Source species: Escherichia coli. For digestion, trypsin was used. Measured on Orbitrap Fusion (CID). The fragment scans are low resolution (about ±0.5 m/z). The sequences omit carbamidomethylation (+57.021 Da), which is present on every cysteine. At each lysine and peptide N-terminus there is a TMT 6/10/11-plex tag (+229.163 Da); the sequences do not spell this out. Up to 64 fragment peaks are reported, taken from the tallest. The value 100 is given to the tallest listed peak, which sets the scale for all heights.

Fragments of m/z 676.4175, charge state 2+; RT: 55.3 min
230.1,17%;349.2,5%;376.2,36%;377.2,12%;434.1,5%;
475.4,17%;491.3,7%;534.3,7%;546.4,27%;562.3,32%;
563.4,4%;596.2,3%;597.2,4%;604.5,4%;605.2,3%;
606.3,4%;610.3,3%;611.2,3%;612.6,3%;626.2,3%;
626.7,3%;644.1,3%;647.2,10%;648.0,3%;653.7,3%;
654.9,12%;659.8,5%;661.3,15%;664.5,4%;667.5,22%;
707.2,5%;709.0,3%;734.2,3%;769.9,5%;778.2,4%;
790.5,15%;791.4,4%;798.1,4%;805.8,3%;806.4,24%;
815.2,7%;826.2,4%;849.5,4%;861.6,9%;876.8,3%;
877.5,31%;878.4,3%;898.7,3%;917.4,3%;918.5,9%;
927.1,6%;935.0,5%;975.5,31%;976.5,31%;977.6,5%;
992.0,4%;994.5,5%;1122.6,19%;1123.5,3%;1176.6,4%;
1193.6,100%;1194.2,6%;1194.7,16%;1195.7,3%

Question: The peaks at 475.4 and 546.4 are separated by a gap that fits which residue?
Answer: The two peaks differ by 71.0; this matches alanine (A), residue mass 71.0.

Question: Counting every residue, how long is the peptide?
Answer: Residue count: 9.

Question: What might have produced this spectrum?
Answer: FGGALMAVK
Certainty: confident
Also possible: -

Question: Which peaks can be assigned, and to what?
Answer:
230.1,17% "unknown";349.2,5% "a1";376.2,36% "y1";377.2,12% "b1";434.1,5% "b2";
475.4,17% "y2";491.3,7% "b3";534.3,7% "a4";546.4,27% "y3";562.3,32% "b4";
563.4,4% "b4 isotope";596.2,3% "unknown";597.2,4% "unknown";604.5,4% "unknown";605.2,3% "unknown";
606.3,4% "unknown";610.3,3% "unknown";611.2,3% "unknown";612.6,3% "unknown";626.2,3% "unknown";
626.7,3% "unknown";644.1,3% "unknown";647.2,10% "unknown";648.0,3% "unknown";653.7,3% "unknown";
654.9,12% "unknown";659.8,5% "unknown";661.3,15% "unknown";664.5,4% "unknown";667.5,22% "precursor-H2O++";
707.2,5% "unknown";709.0,3% "unknown";734.2,3% "unknown";769.9,5% "unknown";778.2,4% "unknown";
790.5,15% "y5";791.4,4% "y5 isotope";798.1,4% "unknown";805.8,3% "unknown";806.4,24% "b6";
815.2,7% "unknown";826.2,4% "unknown";849.5,4% "unknown";861.6,9% "y6";876.8,3% "unknown";
877.5,31% "b7";878.4,3% "b7 isotope";898.7,3% "unknown";917.4,3% "unknown";918.5,9% "y7";
927.1,6% "unknown";935.0,5% "unknown";975.5,31% "y8";976.5,31% "unknown";977.6,5% "unknown";
992.0,4% "unknown";994.5,5% "unknown";1122.6,19% "unknown";1123.5,3% "unknown";1176.6,4% "unknown";
1193.6,100% "unknown";1194.2,6% "unknown";1194.7,16% "unknown";1195.7,3% "unknown"

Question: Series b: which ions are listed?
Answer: b1, b2, b3, b4, b6 and b7.